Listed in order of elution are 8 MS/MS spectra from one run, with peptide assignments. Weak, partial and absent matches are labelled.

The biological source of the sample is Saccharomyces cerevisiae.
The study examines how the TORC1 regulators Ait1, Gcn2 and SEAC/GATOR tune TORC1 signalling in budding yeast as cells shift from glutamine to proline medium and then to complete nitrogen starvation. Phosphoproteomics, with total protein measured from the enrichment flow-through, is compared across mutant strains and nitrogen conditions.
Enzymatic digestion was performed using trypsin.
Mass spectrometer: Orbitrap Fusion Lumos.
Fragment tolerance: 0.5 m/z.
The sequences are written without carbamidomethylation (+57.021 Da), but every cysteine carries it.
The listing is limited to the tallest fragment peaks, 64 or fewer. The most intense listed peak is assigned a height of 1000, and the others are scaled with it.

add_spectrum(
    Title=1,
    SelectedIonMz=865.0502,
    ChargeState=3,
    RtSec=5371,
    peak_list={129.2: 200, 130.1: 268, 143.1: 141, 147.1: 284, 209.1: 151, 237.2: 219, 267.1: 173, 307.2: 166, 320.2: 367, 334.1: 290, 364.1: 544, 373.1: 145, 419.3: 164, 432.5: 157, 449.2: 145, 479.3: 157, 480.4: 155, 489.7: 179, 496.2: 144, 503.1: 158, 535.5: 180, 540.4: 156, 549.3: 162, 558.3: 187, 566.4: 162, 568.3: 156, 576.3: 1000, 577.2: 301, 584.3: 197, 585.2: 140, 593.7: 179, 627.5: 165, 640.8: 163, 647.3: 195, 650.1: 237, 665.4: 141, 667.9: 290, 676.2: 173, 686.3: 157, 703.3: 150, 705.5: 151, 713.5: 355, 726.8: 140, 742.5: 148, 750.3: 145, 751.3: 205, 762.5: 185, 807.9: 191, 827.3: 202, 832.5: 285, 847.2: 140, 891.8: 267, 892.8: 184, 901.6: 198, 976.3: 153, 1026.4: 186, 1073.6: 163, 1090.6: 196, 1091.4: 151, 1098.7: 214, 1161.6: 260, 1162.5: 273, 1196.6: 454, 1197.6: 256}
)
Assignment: T(+79.97)YSLHEPTDAVHANIDTAPDGCK with an M+1 precursor
ID confidence: 75%
Could also be: TYS(+79.97)LHEPTDAVHANIDTAPDGCK with an M+1 precursor [20%]
Too few site-determining ions to place the modification firmly.
Interpreted peaks, assuming the first: y1 = 147.1, y2 = 307.2, y3 = 364.1, y4 = 479.3, y5 = 576.3, y6 = 647.3, y10 = 1090.6, y11 = 1161.6, y12++ = 650.1, y17++ = 891.8, y1-H2O = 129.2, y1-NH3 = 130.1, y5-H2O = 558.3, b3-H3PO4 = 334.1, b5-H3PO4 = 584.3, b6-H3PO4 = 713.5, b9-H3PO4 = 1026.4, b10-H3PO4++ = 549.3, b11-H3PO4 = 1196.6, prec-H3PO4+++ = 832.5, y5 13C = 577.2, y10 13C = 1091.4, b11-H3PO4 13C = 1197.6

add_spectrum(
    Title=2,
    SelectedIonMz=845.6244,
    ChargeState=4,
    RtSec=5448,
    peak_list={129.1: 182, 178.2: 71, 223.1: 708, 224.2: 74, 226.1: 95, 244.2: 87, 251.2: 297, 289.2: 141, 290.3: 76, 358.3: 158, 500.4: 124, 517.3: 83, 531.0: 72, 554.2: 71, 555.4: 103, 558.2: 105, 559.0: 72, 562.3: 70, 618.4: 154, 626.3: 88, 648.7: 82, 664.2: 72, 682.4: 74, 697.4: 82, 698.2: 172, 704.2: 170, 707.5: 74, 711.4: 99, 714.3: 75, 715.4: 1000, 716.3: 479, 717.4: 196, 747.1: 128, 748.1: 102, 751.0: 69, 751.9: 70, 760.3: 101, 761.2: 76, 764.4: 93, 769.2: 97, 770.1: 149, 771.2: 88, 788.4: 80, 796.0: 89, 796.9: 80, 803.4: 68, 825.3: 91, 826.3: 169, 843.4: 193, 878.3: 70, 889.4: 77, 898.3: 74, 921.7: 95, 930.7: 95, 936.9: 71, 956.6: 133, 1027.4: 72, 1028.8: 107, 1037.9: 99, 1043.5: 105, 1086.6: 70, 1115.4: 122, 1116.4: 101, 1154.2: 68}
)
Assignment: HISTDFS(+79.97)DDDLEKEEHNDQSLQPTVENR with an M+1 precursor
ID confidence: 60%
Could also be: HIS(+79.97)TDFSDDDLEKEEHNDQSLQPTVENR with an M+1 precursor [20%]; HIST(+79.97)DFSDDDLEKEEHNDQSLQPTVENR with an M+1 precursor [10%]; HISTDFSDDDLEKEEHNDQS(+79.97)LQPTVENR with an M+1 precursor [10%]
Too few site-determining ions to place the modification firmly.
Interpreted peaks, assuming the first: y2 = 289.2, y4 = 517.3, y5 = 618.4, y6 = 715.4, y6++ = 358.3, y7 = 843.4, y8 = 956.6, y9 = 1043.5, b2 = 251.2, b5 = 554.2, y6-H2O = 697.4, y15-H2O++ = 889.4, b10-H3PO4 = 1115.4, b10-H3PO4++ = 558.2, a2 = 223.1, y6 13C = 716.3, b10-H3PO4 13C = 1116.4

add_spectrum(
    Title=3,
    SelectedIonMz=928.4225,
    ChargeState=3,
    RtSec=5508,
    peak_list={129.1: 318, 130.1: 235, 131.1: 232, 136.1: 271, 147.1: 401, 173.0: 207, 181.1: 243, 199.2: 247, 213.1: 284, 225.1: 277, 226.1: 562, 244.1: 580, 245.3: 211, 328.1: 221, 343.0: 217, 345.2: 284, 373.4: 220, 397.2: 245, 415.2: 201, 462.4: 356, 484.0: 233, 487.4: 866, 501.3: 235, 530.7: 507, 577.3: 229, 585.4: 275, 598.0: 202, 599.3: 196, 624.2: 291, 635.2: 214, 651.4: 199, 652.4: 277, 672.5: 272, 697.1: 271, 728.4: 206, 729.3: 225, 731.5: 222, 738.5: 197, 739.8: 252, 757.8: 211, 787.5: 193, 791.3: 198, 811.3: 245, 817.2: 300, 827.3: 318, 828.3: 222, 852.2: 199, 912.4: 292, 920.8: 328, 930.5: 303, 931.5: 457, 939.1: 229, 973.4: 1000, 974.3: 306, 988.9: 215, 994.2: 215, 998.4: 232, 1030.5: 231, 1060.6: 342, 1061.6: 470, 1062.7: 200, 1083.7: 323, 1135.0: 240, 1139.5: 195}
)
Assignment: ENFQDQVHISES(+79.97)DISPGNKDESVK with an M+1 precursor
ID confidence: 60%
Could also be: ENFQDQVHIS(+79.97)ESDISPGNKDESVK with an M+1 precursor [20%]; ENFQDQVHISESDIS(+79.97)PGNKDESVK with an M+1 precursor [10%]
Too few site-determining ions to place the modification firmly.
Interpreted peaks, assuming the first: y1 = 147.1, y4 = 462.4, y5 = 577.3, y9++ = 487.4, y10 = 1060.6, y10++ = 530.7, y13++ = 728.4, b2 = 244.1, b8 = 998.4, y1-H2O = 129.1, y15-H3PO4++ = 787.5, y20-H3PO4++ = 1083.7, b2-H2O = 226.1, b4-H2O = 501.3, b18-H2O++ = 1030.5, y9 or b17-H2O++ = 973.4

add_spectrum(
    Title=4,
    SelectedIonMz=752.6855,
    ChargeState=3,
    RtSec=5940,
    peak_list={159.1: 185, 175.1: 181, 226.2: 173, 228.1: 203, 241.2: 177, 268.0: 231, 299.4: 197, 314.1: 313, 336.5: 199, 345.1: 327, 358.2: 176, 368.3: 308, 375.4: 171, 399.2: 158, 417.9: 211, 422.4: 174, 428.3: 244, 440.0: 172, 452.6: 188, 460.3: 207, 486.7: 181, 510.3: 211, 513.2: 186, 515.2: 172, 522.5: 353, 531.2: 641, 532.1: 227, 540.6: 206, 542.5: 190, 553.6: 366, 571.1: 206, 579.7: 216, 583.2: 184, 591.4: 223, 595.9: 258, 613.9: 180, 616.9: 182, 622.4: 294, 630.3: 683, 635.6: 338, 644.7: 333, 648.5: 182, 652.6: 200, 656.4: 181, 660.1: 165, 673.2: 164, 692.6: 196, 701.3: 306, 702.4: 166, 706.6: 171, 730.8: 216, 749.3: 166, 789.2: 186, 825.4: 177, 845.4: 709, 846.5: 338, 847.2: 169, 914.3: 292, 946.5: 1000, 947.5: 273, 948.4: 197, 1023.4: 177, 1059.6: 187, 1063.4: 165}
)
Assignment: ETT(+79.97)PQSSNSPSITGSAVADVAR with an M+1 precursor
ID confidence: 55%
Could also be: ET(+79.97)TPQSSNSPSITGSAVADVAR with an M+1 precursor [20%]; ETTPQSSNS(+79.97)PSITGSAVADVAR with an M+1 precursor [15%]
Too few site-determining ions to place the modification firmly.
Interpreted peaks, assuming the first: y1 = 175.1, y3 = 345.1, y4 = 460.3, y5 = 531.2, y6 = 630.3, y7 = 701.3, y9 = 845.4, y10 = 946.5, y11 = 1059.6, y13++ = 622.4, y21++ = 1063.4, y2-H2O = 228.1, y5-H2O = 513.2, b3-H3PO4 = 314.1, b9-H3PO4 = 914.3, y5 13C = 532.1, y7 13C = 702.4, y9 13C = 846.5, y10 13C = 947.5

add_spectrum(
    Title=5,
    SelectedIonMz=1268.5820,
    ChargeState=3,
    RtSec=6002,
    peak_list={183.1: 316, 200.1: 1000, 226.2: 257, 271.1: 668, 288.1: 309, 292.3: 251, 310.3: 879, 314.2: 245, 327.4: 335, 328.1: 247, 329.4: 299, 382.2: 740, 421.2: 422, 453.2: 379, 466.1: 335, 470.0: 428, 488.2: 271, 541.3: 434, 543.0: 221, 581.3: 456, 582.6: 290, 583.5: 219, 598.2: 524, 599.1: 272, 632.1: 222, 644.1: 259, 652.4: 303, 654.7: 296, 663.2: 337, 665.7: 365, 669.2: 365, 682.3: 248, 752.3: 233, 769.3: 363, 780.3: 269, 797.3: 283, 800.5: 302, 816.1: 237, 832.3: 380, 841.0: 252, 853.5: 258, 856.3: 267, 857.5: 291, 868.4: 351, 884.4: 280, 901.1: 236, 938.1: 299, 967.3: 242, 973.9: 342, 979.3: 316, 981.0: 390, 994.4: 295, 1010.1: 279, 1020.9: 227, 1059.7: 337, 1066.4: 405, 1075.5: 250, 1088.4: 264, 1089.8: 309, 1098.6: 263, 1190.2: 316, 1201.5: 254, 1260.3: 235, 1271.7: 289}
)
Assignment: AQAQAQAQAQSQAQTSIEALT(+79.97)PTEATNQSDTNEYK with an M+1 precursor
ID confidence: 35%
Could also be: AQAQAQAQAQSQAQTSIEALTPTEAT(+79.97)NQSDTNEYK with an M+1 precursor [30%]; AQAQAQAQAQSQAQTSIEALTPT(+79.97)EATNQSDTNEYK with an M+1 precursor [15%]; none of these [20%]
Too few site-determining ions to place the modification firmly.
Interpreted peaks, assuming the first: y2 = 310.3, y6 = 769.3, y7 = 856.3, y9 = 1098.6, b2 = 200.1, b3 = 271.1, b5 = 470.0, b6 = 598.2, b7 = 669.2, b8 = 797.3, b9 = 868.4, y2-H2O = 292.3, y6-NH3 = 752.3, y8-NH3 = 967.3, y15-H3PO4++ = 841.0, b8-NH3 = 780.3, b6 13C = 599.1

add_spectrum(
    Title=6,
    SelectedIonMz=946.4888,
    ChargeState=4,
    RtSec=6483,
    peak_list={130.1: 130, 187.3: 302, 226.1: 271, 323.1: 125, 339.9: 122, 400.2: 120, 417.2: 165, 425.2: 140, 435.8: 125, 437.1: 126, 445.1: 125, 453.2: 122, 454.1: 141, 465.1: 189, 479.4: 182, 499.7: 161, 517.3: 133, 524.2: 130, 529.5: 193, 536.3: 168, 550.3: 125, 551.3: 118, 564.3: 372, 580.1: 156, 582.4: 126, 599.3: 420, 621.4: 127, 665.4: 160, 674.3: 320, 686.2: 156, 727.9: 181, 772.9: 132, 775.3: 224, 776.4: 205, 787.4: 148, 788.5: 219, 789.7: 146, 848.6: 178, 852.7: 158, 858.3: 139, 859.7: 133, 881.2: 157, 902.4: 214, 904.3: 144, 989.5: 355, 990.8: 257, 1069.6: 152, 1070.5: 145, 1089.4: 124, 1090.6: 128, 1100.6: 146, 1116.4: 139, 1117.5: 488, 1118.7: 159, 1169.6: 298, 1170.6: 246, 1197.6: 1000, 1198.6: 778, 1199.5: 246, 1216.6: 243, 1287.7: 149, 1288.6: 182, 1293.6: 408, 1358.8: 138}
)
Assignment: SRLNQPSQSAQPPGVNVPNPQGGIAAVQSDLEQNQR with an M+1 precursor
ID confidence: 85%
Could also be: none of these [15%]
Theoretical neutral mass: 3780.8892 Da
Matched intensity: 47%
Bonds covered: 14 of 35
Interpreted peaks: y3 = 417.2, y5 = 674.3, y6 = 787.4, y7 = 902.4, y8 = 989.5, y9 = 1117.5, y10 = 1216.6, y11 = 1287.7, y12 = 1358.8, y25++ = 1293.6, b5 = 599.3, b9++ = 499.7, b10 = 1069.6, b11 = 1197.6, b17++ = 881.2, y3-NH3 = 400.2, b2-H2O = 226.1, b4-H2O = 453.2, a11 = 1169.6, y9 13C = 1118.7, b11 13C = 1198.6

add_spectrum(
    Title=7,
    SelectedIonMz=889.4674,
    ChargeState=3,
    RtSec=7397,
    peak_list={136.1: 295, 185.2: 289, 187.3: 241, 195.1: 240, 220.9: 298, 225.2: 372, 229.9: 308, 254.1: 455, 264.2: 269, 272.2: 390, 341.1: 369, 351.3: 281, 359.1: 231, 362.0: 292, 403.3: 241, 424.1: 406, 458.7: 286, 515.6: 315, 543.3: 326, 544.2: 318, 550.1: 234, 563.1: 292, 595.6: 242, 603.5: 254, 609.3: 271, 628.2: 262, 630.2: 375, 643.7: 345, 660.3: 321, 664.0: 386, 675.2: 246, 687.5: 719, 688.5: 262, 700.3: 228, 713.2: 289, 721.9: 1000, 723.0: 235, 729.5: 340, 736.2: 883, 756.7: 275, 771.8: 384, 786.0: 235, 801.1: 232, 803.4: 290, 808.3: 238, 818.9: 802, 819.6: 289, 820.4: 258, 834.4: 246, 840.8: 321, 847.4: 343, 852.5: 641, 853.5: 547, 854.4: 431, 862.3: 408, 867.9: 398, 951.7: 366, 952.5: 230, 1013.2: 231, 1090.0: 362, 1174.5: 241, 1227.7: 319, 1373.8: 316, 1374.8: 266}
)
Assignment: STTIIQTVSPPS(+79.97)PPLDVHATPLASR with an M+1 precursor
ID confidence: 90%
Theoretical neutral mass: 2664.3524 Da
Matched intensity: 27%
Bonds covered: 7 of 24
Interpreted peaks: y5 = 543.3, y8 = 852.5, y9 = 951.7, y13 = 1373.8, y13++ = 687.5, y13+++ = 458.7, y15++ = 819.6, y16++ = 867.9, b4 = 403.3, y8-H2O = 834.4, y14-H3PO4++ = 721.9, b20-H3PO4++ = 1013.2, b3-H2O or y5++ = 272.2, y9 13C = 952.5, y13 13C = 1374.8

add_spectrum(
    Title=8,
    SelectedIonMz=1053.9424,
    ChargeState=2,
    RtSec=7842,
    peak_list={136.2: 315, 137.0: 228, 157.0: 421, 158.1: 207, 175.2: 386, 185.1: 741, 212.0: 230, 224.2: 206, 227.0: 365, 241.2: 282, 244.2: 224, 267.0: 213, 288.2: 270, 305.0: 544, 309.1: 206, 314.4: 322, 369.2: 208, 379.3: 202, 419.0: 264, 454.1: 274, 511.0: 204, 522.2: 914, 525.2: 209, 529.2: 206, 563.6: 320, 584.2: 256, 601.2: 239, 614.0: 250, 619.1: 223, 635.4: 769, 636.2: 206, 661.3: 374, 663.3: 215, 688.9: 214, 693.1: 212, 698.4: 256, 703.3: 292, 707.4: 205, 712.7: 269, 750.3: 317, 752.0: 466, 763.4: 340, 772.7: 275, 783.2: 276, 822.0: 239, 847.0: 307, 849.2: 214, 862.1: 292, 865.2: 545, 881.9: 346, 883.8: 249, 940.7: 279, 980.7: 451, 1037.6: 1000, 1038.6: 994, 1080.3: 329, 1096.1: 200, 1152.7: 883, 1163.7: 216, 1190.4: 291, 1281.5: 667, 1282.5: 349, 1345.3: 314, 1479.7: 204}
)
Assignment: ALENTS(+79.97)EEDGDDDLSLFR with an M+1 precursor
ID confidence: 95%
Could also be: ALENT(+79.97)SEEDGDDDLSLFR with an M+1 precursor [5%]
Too few site-determining ions to place the modification firmly.
Theoretical neutral mass: 2104.8474 Da
Matched intensity: 37%
Bonds covered: 12 of 17
Interpreted peaks, assuming the first: y1 = 175.2, y4 = 522.2, y5 = 635.4, y6 = 750.3, y7 = 865.2, y8 = 980.7, y9 = 1037.6, y10 = 1152.7, y11 = 1281.5, b2 = 185.1, b3 = 314.4, b5 = 529.2, y13-H3PO4 = 1479.7, a2 or y1-H2O = 157.0, y11 13C = 1282.5